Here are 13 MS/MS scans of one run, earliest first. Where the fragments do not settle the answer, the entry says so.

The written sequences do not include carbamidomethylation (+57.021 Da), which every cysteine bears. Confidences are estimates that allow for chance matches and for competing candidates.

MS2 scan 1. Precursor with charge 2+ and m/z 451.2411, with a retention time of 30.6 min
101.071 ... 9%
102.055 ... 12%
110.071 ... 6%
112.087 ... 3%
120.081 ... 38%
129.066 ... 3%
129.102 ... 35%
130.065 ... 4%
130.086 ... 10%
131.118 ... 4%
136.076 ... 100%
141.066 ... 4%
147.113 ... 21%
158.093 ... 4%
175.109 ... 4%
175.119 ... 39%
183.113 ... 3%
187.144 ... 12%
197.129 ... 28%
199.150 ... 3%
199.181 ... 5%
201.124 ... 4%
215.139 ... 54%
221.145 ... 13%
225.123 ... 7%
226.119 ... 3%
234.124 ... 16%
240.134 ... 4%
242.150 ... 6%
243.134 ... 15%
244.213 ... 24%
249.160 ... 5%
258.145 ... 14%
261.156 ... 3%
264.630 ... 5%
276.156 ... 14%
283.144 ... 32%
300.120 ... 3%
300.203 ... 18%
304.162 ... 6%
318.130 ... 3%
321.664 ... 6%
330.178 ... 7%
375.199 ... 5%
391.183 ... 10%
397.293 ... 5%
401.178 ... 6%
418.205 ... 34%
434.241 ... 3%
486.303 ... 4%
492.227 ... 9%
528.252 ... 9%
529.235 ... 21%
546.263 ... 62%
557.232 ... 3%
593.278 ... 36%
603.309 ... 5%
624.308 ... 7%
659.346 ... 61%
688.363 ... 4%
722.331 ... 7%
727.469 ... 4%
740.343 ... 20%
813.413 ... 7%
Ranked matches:
1. ELLQNER, 90%
Modified residues: none
Marked peaks:
101.071,imm(Q)
102.055,a1
112.087,imm(R-NH3)
158.093,y1-NH3
175.119,y1
215.139,a2
225.123,b2-H2O
243.134,b2
264.630,y4-H2O 2+
304.162,y2
321.664,y5-NH3 2+
330.178,y5 2+
401.178,y3-NH3
418.205,y3
528.252,y4-H2O
529.235,y4-NH3
546.263,y4
659.346,y5
Likely interfering peptide: YFTTDEK (2+, m/z 452.21): y1 147.113, y2 276.156, y3 391.183, y4 492.227, y5 593.278, y6 740.343

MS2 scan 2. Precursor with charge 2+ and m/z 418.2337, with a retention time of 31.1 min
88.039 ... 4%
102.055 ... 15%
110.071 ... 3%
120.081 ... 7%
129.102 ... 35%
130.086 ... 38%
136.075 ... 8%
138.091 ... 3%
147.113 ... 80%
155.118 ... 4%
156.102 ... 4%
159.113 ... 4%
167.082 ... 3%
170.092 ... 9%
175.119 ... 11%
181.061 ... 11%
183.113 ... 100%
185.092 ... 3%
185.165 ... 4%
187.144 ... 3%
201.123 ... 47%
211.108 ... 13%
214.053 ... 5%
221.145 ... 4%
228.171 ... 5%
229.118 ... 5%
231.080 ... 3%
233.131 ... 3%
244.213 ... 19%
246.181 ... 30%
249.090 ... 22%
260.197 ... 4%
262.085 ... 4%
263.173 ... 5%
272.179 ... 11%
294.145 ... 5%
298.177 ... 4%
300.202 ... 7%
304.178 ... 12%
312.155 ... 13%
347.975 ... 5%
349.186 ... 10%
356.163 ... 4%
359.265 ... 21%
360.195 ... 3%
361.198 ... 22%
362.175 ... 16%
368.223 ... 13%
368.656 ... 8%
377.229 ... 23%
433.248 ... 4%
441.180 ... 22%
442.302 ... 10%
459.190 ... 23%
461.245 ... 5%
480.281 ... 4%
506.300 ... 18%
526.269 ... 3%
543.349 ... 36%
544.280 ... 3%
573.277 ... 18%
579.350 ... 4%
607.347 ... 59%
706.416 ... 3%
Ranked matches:
1. EVTM[+15.9949]IVK, 98%
Modified residues: oxidation on M4
Marked peaks:
102.055,a1
129.102,y1-H2O
130.086,y1-NH3
147.113,y1
201.123,a2
211.108,b2-H2O
228.171,y2-H2O
229.118,b2
231.080,int TM[+15.9949]-H2O
246.181,y2
249.090,int TM[+15.9949]
272.179,y5-CH4SO 2+
304.178,y5 2+
312.155,b3-H2O
359.265,y3
360.195,int M[+15.9949]IV
362.175,int TM[+15.9949]I
442.302,y4-CH4SO
459.190,b4-H2O
461.245,int VTM[+15.9949]I
506.300,y4
543.349,y5-CH4SO
607.347,y5
706.416,y6

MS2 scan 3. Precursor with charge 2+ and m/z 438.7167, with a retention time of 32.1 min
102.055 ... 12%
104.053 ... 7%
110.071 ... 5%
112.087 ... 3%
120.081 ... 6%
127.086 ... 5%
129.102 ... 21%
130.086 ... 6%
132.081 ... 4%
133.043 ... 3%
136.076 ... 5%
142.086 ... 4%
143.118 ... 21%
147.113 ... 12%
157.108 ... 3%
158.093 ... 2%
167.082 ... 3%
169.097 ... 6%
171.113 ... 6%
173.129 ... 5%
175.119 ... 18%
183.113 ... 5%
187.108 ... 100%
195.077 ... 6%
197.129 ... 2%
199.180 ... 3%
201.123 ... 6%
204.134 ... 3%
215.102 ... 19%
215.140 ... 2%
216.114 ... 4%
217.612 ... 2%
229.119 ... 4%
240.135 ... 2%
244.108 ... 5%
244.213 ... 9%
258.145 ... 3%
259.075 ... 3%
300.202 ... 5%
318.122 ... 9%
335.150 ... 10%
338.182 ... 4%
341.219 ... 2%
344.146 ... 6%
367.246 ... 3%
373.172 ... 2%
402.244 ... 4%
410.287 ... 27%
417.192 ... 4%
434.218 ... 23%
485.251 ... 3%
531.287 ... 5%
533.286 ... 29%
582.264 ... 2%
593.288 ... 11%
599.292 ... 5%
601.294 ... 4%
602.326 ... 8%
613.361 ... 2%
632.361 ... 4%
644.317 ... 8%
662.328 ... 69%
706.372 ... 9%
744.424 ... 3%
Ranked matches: no peptide assigned

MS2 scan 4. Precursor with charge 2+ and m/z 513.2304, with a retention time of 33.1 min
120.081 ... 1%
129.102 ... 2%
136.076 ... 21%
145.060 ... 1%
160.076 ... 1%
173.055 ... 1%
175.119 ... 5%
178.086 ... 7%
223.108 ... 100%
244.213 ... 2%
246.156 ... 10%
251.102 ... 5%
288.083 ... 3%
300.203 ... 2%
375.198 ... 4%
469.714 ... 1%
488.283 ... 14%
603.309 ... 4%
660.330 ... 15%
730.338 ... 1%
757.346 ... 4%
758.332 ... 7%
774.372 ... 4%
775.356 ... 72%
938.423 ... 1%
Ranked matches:
1. DKEEYDAR, 30%
Marked peaks:
136.076,imm(Y)
175.119,y1
246.156,y2
Likely interfering peptide: SYNGDLEAR (2+, m/z 512.74): b2 251.102, y3 375.198, y4 488.283, y5 603.309, y6 660.330, y7 774.372

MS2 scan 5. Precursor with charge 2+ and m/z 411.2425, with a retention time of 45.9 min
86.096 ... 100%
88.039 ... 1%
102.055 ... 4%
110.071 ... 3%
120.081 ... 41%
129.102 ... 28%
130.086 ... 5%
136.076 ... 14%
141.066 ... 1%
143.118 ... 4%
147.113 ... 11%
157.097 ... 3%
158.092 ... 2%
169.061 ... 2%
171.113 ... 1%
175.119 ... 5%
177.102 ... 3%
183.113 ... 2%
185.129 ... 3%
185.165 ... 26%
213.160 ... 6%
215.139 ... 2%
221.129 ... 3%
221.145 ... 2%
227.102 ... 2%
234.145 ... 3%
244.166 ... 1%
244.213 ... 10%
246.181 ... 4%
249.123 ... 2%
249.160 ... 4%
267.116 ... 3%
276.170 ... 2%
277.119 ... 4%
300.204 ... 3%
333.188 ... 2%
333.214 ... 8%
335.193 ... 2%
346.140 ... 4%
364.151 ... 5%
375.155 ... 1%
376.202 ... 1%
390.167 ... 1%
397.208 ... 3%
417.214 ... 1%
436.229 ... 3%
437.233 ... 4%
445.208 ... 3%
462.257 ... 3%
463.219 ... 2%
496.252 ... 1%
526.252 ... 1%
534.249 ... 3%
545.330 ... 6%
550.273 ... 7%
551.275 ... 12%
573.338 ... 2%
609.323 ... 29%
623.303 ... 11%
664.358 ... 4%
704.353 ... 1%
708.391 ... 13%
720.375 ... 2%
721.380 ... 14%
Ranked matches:
1. IVFESVK, 95%
Modified residues: none
Marked peaks:
86.096,imm(L/I)
102.055,imm(E)
120.081,imm(F)
129.102,y1-H2O
130.086,y1-NH3
147.113,y1
185.165,a2
213.160,b2
246.181,y2
249.123,int FE-CO
277.119,int FE
333.214,y3
346.140,int FES-H2O
364.151,int FES
462.257,y4
463.219,int VFES
609.323,y5
708.391,y6

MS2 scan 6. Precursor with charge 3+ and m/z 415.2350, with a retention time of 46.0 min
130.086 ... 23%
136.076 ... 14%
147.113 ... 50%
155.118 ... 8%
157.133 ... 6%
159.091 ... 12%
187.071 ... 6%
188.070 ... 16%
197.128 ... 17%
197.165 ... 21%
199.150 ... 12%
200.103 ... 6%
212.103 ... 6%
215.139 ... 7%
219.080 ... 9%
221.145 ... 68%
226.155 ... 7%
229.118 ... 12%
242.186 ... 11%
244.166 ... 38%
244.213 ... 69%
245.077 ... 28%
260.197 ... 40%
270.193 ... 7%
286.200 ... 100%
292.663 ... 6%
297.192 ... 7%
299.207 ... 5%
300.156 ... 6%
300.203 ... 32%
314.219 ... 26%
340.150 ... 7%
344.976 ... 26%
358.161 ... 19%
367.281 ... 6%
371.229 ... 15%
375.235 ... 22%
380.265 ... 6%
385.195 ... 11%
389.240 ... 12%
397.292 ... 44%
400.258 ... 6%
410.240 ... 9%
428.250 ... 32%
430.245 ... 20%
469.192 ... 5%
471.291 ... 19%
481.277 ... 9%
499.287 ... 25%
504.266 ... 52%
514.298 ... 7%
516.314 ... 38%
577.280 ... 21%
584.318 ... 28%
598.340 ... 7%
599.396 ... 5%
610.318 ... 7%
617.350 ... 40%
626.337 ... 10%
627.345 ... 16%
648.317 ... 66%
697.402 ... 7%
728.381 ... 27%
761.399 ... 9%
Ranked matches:
1. ELQKEINEIK, 80%
Marked peaks:
130.086,y1-NH3
147.113,y1
215.139,a2
242.186,y2-H2O
260.197,y2
371.229,y3-H2O
389.240,y3
428.250,y7-H2O 2+
471.291,a4
481.277,b4-H2O
499.287,b4
610.318,b5-H2O
728.381,y6-NH3

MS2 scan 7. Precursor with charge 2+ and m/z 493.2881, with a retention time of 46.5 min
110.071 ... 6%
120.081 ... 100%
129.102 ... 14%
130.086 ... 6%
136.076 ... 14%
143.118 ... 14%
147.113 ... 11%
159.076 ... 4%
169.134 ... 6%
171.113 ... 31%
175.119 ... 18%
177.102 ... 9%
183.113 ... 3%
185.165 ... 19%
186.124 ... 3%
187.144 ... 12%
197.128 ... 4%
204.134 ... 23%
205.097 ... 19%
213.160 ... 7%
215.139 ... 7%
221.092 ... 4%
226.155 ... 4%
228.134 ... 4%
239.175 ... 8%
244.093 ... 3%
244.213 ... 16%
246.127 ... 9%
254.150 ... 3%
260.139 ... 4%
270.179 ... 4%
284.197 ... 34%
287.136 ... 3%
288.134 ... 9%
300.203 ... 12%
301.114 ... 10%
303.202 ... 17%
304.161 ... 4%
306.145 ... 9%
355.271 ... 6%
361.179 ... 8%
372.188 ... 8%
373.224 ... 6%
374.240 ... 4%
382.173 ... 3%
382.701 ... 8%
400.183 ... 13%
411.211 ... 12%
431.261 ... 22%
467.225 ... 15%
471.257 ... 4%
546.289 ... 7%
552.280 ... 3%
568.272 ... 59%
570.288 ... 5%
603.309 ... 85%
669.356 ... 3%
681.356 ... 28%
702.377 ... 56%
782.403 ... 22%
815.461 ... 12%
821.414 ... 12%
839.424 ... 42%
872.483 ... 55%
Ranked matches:
1. IGLVGDGAVGK, 99%
Modified residues: none
Marked peaks:
129.102,y1-H2O
130.086,y1-NH3
143.118,a2
147.113,y1
171.113,b2
186.124,y2-H2O
204.134,y2
228.134,int GAV
244.093,int DGA
270.179,int GLV
284.197,b3
301.114,int GDGA
303.202,y3
374.240,y4
431.261,y5
546.289,y6
603.309,y7
702.377,y8
815.461,y9
872.483,y10
Likely interfering peptide: FGTLTYER (2+, m/z 493.75): y1 175.119, b2 205.097, y2 304.161, b3 306.145, y3 467.225, y4 568.272, y5 681.356, y6 782.403, y7 839.424

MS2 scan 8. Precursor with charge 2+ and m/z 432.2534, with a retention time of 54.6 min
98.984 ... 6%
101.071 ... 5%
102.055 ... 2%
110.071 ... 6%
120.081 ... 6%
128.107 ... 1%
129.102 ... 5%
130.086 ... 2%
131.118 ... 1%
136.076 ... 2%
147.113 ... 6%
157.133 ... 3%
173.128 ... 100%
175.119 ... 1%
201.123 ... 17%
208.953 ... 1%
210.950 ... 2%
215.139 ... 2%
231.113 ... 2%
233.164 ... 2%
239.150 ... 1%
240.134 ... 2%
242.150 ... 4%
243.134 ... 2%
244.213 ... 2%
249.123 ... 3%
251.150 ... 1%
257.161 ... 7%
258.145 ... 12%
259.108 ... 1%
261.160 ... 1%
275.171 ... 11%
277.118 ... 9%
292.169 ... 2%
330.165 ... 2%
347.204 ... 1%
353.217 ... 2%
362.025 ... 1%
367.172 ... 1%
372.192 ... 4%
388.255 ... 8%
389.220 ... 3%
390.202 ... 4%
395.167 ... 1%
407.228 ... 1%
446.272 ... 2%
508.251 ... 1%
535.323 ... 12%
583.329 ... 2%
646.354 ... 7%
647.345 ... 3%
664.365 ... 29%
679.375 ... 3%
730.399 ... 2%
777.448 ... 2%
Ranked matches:
1. INTFIQK, 45%
2. QLFEKAK, 15%
Marked peaks for the leading candidate:
101.071,imm(Q)
120.081,imm(F)
129.102,y1-H2O
130.086,y1-NH3
147.113,y1
257.161,y2-H2O
258.145,y2-NH3
275.171,y2
388.255,y3
535.323,y4

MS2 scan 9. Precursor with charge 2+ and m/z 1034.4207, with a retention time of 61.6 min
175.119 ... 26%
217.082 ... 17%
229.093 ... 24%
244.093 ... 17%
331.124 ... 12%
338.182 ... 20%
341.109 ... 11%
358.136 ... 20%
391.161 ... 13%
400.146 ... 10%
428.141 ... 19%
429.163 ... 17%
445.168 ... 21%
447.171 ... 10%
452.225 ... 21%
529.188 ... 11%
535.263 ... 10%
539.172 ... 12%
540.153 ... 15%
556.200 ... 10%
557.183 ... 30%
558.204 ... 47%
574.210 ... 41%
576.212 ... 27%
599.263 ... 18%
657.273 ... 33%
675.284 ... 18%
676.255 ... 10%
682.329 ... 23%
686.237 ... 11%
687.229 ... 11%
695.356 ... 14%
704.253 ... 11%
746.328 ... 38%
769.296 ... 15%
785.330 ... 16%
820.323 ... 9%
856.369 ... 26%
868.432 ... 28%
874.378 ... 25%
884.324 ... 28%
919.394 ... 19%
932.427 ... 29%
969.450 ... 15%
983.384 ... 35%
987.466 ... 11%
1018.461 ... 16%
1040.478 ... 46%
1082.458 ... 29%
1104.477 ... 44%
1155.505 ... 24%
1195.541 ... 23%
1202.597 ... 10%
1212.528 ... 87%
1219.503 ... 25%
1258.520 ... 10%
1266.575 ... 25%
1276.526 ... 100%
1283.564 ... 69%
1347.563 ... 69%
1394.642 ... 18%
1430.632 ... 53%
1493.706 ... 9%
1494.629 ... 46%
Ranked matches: no peptide assigned

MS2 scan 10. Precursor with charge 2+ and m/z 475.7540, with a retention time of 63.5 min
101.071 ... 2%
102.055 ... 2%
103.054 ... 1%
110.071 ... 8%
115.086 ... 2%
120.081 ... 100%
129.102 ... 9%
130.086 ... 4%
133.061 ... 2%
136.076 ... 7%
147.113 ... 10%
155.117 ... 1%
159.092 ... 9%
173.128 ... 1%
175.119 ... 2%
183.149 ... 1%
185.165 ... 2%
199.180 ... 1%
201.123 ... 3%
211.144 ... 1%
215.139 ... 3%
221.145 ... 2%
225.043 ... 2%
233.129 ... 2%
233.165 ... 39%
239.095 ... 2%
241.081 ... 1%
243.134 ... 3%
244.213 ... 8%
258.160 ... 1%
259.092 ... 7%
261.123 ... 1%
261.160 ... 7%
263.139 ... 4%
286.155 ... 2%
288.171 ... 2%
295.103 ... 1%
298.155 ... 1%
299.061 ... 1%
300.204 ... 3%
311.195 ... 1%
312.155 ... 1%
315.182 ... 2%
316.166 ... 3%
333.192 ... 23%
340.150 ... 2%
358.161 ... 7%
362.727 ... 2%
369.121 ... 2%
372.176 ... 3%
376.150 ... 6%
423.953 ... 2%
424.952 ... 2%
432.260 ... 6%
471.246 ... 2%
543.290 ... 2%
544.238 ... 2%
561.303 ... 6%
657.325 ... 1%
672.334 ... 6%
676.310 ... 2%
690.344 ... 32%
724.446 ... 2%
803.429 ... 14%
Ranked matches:
1. FLEEVWK, 98%
Modified residues: none
Marked peaks:
102.055,imm(E)
120.081,imm(F)
129.102,y1-H2O
130.086,y1-NH3
147.113,y1
159.092,imm(W)
215.139,int LE-CO
233.165,a2
241.081,int EE-H2O
243.134,int LE
258.160,int VW-CO
259.092,int EE
261.160,b2
286.155,int VW
315.182,y2-H2O
316.166,y2-NH3
333.192,y2
340.150,int EEV-H2O
358.161,int EEV
372.176,int LEE
432.260,y3
471.246,int LEEV
543.290,y4-H2O
544.238,int EEVW
561.303,y4
672.334,y5-H2O
690.344,y5
803.429,y6

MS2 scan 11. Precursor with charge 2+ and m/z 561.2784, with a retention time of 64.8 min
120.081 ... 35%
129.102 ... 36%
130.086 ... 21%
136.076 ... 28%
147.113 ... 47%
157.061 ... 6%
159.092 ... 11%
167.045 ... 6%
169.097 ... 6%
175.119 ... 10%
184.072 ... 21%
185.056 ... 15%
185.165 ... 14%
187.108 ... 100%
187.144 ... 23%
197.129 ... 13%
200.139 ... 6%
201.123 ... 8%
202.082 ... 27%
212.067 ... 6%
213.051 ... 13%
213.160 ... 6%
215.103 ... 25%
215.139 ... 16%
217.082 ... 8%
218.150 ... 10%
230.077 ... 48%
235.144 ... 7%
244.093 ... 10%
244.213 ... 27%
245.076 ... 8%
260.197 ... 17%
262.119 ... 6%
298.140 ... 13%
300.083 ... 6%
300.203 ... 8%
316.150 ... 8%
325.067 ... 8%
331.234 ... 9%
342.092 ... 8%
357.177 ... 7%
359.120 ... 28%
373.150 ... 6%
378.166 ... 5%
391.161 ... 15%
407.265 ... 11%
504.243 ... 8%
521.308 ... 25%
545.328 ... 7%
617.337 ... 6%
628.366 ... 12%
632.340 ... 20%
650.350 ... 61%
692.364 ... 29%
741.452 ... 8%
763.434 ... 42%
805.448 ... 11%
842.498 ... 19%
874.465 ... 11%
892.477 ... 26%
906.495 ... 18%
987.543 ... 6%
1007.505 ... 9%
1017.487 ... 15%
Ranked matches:
1. NEIIDDM[+15.9949]KK, 35%
Marked peaks:
129.102,y1-H2O
130.086,y1-NH3
147.113,y1
244.093,b2
357.177,b3
1007.505,y8

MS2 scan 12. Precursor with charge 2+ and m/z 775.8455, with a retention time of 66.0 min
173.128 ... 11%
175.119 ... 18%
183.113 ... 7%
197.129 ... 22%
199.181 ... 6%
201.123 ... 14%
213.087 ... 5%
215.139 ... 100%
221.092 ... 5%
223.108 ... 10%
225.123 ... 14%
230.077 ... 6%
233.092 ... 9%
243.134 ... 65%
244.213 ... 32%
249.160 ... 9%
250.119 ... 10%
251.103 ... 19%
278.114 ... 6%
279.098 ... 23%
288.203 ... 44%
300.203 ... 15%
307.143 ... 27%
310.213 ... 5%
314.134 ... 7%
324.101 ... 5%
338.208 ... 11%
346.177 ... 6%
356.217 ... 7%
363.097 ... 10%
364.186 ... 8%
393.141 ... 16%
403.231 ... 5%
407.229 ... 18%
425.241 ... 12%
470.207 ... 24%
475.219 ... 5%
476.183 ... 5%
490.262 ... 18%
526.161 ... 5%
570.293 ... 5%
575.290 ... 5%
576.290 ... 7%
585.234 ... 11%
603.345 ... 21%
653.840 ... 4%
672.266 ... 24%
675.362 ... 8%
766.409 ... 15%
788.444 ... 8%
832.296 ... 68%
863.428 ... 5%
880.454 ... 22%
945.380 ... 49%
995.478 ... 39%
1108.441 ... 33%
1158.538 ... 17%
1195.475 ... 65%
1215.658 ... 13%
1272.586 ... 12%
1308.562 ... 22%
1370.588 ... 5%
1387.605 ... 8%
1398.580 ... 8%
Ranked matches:
1. YDNYDNYLSDLR, 99%
Modified residues: none
Marked peaks:
175.119,y1
251.103,a2
279.098,b2
288.203,y2
346.177,int YLS-H2O
364.186,int YLS
393.141,b3
403.231,y3
490.262,y4
603.345,y5
766.409,y6
863.428,y7-NH3
880.454,y7
995.478,y8
1158.538,y9
1272.586,y10
1370.588,y11-NH3
1387.605,y11

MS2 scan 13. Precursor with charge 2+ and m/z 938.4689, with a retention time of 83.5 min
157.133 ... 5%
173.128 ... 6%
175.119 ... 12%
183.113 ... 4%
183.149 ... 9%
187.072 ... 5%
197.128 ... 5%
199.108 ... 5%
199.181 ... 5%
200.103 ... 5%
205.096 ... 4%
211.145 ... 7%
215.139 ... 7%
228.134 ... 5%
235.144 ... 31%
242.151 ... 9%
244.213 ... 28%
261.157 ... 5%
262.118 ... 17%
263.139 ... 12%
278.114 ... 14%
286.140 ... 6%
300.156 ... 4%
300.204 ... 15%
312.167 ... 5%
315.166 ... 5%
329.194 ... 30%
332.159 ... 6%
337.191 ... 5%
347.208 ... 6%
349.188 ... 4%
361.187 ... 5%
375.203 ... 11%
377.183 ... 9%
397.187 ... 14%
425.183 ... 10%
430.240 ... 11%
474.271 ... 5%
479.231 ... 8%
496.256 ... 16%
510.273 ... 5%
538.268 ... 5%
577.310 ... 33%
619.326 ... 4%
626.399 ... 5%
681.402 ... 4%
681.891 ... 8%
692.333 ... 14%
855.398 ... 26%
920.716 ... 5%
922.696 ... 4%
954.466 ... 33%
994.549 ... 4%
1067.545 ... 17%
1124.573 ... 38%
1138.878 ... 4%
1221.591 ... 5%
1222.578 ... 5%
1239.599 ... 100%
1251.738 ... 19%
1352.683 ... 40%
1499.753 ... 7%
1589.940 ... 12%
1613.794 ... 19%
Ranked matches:
1. VYGGFLNGIVYDFTPGR as its M+1 isotope, 90%
Modified residues: none
Marked peaks:
175.119,y1
235.144,a2
262.118,int GGF
263.139,b2
278.114,int YGG
312.167,y3-NH3
329.194,y3
349.188,a4
375.203,int FLN
377.183,b4
425.183,int YGGF
430.240,y4
577.310,y5
619.326,b6-H2O
692.333,y6
855.398,y7
954.466,y8
1067.545,y9
1124.573,y10
1221.591,y11-NH3

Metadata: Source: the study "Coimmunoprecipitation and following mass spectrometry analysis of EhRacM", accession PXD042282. In terms of species, the sample is from Entamoeba histolytica HM-1:IMSS. Conditions of this sample: strain: HM-1:IMSS; material: trophozoites; genotype: HA-EhRacM overexpression; treatment: DSP crosslinking; medium: BIS medium; extract: anti-HA co-immunoprecipitation eluate. The digesting enzyme was trypsin. Data acquired on Orbitrap Fusion Lumos.